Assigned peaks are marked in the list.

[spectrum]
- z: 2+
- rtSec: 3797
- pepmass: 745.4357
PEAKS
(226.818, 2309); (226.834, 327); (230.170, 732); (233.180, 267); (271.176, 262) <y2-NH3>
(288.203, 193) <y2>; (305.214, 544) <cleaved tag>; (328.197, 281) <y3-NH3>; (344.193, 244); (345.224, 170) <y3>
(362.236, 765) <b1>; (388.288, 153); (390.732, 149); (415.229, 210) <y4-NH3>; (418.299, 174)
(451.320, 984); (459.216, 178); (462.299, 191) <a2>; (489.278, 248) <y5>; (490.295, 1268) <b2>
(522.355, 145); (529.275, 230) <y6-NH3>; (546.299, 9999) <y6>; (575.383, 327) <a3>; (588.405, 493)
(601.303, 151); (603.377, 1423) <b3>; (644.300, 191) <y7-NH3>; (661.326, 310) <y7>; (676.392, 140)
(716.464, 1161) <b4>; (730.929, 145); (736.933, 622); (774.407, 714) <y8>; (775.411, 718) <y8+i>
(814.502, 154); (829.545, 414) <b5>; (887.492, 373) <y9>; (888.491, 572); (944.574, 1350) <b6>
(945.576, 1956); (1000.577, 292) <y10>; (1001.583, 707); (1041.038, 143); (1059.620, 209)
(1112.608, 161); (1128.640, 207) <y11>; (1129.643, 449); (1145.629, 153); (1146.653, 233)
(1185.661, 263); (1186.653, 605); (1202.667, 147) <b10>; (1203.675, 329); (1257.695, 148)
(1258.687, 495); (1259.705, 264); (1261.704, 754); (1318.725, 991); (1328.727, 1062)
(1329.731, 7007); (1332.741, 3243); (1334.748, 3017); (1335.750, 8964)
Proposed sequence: [+304.2071]-GQLILDGGSGIR (confidence 99%)
Elemental formula: C58[13C]7H113N17[15N]2O20
Intensity explained: 36%
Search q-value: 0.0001
Protein: Metallo-beta-lactamase superfamily protein (Bd3353, Q6MI25)
Protein positions: 74-85
Protein's organism: Bdellovibrio bacteriovorus
Order not fixed by the main ion series: G8-S9, I11-R12

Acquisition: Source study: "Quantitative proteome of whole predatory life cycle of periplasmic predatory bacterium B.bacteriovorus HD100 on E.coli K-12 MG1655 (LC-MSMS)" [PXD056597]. Source organism: Bdellovibrio bacteriovorus HD100. Sample details: strain: HD100 and K-12 MG1655; material: cell pellet; genotype: wild type; medium: Ca/HEPES buffer. The enzyme used for digestion was trypsin. The peptides were measured on Orbitrap Fusion Lumos.